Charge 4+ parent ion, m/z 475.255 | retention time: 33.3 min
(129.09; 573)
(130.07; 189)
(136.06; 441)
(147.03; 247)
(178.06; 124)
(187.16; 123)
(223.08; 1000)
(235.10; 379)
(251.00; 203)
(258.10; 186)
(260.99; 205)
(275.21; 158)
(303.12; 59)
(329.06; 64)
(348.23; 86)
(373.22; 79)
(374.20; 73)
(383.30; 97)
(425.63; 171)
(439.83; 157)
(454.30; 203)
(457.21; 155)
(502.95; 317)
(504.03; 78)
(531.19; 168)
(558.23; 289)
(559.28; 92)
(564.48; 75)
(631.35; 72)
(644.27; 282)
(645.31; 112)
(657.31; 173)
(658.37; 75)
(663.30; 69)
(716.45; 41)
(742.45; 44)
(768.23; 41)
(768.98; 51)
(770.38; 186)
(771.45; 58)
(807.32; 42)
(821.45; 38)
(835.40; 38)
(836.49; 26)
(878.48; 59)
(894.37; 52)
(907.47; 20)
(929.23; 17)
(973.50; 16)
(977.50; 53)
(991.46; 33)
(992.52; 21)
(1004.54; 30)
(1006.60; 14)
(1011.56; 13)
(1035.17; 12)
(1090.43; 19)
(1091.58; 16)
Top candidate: SYLGTKEDPHIVPSINK (confidence 0.99)
Chemical formula: C85H136N22O27; Explained intensity: 55%; Bond coverage: 8 of 16; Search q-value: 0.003; Observed mass: 1896.991 Da; Residues whose order the peaks leave open: S1-Y2, L3-D8, P13-I15
Annotated peaks:
y1	147.03
y2	260.99
y5	558.23
y6	657.31
y7	770.38
y8	907.47
y8^2	454.30
y8^3	303.12
y9	1004.54
y9^2	502.95
b2	251.00
b8	894.37
b9	991.46
y1-H2O	129.09
a2	223.08
imm(Y)	136.06
y5+i	559.28
y6+i	658.37
y7+i	771.45
b9+i	992.52

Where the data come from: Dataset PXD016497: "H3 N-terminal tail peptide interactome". Sample origin: Xenopus laevis. Cleaved with trypsin. Instrument: Orbitrap Fusion (fragmentation by HCD). MS2 resolution: low (0.5 m/z tolerance).